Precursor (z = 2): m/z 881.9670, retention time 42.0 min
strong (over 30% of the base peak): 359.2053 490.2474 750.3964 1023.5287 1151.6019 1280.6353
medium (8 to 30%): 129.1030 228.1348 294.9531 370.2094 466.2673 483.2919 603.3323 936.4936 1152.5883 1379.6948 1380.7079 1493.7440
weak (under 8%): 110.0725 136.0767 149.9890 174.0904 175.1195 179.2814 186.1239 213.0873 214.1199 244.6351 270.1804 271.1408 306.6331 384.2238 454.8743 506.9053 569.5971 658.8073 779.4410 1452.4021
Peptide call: GVINVEQSSVFLMPSR
Match probability: 99%
Mods: none | Monoisotopic mass: 1761.9084 Da | Bonds covered: 11 of 15 | Protein match: Integrin beta-1-binding protein 2 (ITGB1BP2, Q9UKP3) | Position in protein: 272-287 | Taxon: Homo sapiens | Residues the ladder does not order: G1-I3, S9-V10, P14-S15
Assigned peaks: a2 129.10, y1 175.12, internal NV-CO 186.12, internal NV 214.12, internal IN 228.13, b3 270.18, y3 359.21, b4 384.22, b5-NH3 466.27, b5 483.29, y4 490.25, y5 603.33, y6 750.40, y8 936.49, y9 1023.53, y10 1151.60, y11 1280.64, y12 1379.69, y12 isotope 1380.71, y13 1493.74

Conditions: Sample origin: Homo sapiens. Precursors were fragmented using HCD.